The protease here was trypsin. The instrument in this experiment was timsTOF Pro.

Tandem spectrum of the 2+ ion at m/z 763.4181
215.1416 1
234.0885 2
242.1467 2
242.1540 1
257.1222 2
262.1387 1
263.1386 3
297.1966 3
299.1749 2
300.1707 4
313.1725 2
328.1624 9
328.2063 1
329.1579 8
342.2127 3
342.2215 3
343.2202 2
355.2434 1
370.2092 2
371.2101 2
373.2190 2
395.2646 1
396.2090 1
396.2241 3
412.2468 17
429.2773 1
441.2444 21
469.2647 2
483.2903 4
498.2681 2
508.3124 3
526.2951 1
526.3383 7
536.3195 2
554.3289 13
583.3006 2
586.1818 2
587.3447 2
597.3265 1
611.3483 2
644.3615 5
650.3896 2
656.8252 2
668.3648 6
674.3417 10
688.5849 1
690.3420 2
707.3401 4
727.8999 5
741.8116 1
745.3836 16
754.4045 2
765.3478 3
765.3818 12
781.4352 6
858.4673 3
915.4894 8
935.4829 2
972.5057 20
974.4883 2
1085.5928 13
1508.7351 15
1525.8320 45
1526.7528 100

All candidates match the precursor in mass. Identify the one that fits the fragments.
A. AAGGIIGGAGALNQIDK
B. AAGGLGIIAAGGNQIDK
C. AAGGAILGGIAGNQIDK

Choose C, AAGGAILGGIAGNQIDK.

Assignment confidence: 99%
Interpreted peaks:
m/z 262.1387: y(2)
m/z 674.3417: y(6)
m/z 745.3836: y(7)
m/z 858.4673: y(8)
m/z 915.4894: y(9)
m/z 972.5057: y(10)
m/z 1085.5928: y(11)
m/z 727.8999: y(16)++
m/z 257.1222: b(4)
m/z 328.1624: b(5)
m/z 441.2444: b(6)
m/z 554.3289: b(7)
m/z 611.3483: b(8)
m/z 668.3648: b(9)
m/z 536.3195: b(7)-H2O
m/z 754.4045: precursor-H2O++
m/z 1525.8320: precursor